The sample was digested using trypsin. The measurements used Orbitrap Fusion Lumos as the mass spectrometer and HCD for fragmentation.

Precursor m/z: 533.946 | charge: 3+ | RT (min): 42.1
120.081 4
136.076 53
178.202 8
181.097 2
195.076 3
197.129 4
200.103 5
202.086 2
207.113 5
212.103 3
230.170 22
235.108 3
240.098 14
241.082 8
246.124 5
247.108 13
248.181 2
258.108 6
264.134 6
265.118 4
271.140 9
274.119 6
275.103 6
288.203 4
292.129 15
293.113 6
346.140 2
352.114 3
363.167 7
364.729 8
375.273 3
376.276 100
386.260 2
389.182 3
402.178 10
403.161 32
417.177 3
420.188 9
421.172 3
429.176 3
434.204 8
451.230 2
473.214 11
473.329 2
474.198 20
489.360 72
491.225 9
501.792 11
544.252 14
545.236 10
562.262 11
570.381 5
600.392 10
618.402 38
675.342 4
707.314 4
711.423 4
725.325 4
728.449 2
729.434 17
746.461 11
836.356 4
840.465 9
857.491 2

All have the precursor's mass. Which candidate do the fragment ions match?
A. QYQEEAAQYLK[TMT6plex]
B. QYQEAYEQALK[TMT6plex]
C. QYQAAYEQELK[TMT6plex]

Select C (QYQAAYEQELK[TMT6plex]). Compare the matched b and y ions: 4 for A, 4 for B and 9 for C.

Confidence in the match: 99%
Interpreted peaks:
* 376.276 = y1
* 489.360 = y2
* 618.402 = y3
* 746.461 = y4
* 292.129 = b2
* 420.188 = b3
* 491.225 = b4
* 562.262 = b5
* 725.325 = b6
* 600.392 = y3-18
* 728.449 = y4-18
* 729.434 = y4-17
* 364.729 = y4-18^2+
* 857.491 = y5-18
* 274.119 = b2-18
* 275.103 = b2-17
* 402.178 = b3-18
* 403.161 = b3-17
* 473.214 = b4-18
* 474.198 = b4-17
* 544.252 = b5-18
* 545.236 = b5-17
* 707.314 = b6-18
* 836.356 = b7-18
* 264.134 = a2
* 200.103 = int. QA
* 207.113 = int. AY-28
* 235.108 = int. AY
* 240.098 = int. EQ-18
* 258.108 = int. EQ
* 265.118 = int. YE-28
* 271.140 = int. QAA
* 293.113 = int. YE
* 363.167 = int. YQA
* 421.172 = int. YEQ
* 434.204 = int. YQAA
* 136.076 = Y immonium
* 230.170 = intact tag